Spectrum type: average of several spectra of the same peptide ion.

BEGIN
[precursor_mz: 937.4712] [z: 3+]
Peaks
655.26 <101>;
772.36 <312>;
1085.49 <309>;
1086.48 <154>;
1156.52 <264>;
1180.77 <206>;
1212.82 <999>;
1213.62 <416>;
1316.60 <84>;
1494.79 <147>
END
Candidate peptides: {"LSSVPSGGGAIDM[+15.9949]GAPAAVAGGGAAPAEEAKK": "60%"}
Fragment ions:
  772.36 y7
  1085.49 y12
  1086.48 y12+i
  1156.52 y13
  1212.82 y28(2+)
  1316.60 b15
  1494.79 y17

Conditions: Organism: Zea mays. Fragmentation: HCD. Low-resolution MS/MS; allow 0.5 m/z on fragment masses.